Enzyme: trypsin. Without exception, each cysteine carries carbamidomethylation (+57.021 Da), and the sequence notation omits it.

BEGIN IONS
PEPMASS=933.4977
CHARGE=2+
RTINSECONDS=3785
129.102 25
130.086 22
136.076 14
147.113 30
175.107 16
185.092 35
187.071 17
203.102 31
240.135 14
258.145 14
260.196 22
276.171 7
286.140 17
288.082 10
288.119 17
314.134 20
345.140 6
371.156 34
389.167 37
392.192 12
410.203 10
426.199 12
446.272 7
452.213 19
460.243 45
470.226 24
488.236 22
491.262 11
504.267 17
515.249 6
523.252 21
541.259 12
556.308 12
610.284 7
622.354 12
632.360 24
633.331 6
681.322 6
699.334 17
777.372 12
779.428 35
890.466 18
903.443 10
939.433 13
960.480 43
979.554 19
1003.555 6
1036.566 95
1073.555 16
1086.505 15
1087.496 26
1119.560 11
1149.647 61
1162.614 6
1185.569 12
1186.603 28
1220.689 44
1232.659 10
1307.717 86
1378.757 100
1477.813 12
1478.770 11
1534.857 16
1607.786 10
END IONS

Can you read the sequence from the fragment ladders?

The precursor m/z of 933.4977 at charge 2+ translates to a neutral mass of 1864.981 Da.

For the y series, read from the C-terminus and start from water plus a proton (19.018):
y1 147.113: +128.095 = K
y2 260.196: +113.083 = L/I
y4 504.267: +244.071 = possibly D + E, or M(+15.99) + P (order not shown)
y5 632.360: +128.093 = K
y6 779.428: +147.068 = F
y8 979.554: +200.126 = possibly L/I + S, or T + V (order not shown)
y9 1036.566: +57.012 = G
y10 1149.647: +113.081 = L/I
y11 1220.689: +71.042 = A
y12 1307.717: +87.028 = S
y13 1378.757: +71.040 = A
y14 1477.813: +99.056 = V
Gap between the last y ion and the whole peptide (MH+): 388.18 = an unassigned stretch

Reading the b ions from the N-terminus, with a proton (1.007) as the start:
b2 203.102: +202.095 = possibly A + M, or T + T (order not shown)
b ion 389.167: +186.065 = possibly W, or A + D, or E + G (order not shown)
b ion 488.236: +99.069 = V

So far the sequence reads {202.095}{186.065}VASALG{200.126}FK{244.071}LK, with masses in place of the unread parts. Mass does not tell L from I, so L stands for either.

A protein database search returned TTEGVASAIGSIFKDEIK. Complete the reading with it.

- TT: calculated 202.095, observed 202.095
- EG: calculated 186.064, observed 186.065
- SI: calculated 200.116, observed 200.126
- DE: calculated 244.070, observed 244.071
Its calculated mass is 1864.978 Da, and the precursor gives 1864.981.

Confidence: confident, 99%
Matched peaks:
147.113 y1
260.196 y2
504.267 y4
632.360 y5
779.428 y6
979.554 y8
1036.566 y9
1149.647 y10
1220.689 y11
1307.717 y12
1378.757 y13
1477.813 y14
1534.857 y15
203.102 b2
389.167 b4
488.236 b5
129.102 y1-H2O
130.086 y1-NH3
185.092 b2-H2O
314.134 b3-H2O
371.156 b4-H2O
470.226 b5-H2O
541.259 b6-H2O
699.334 b8-H2O
175.107 a2
460.243 a5
187.071 internal-EG
240.135 internal-VAS-H2O
258.145 internal-VAS
276.171 internal-FK
286.140 internal-EGV
288.119 internal-TEG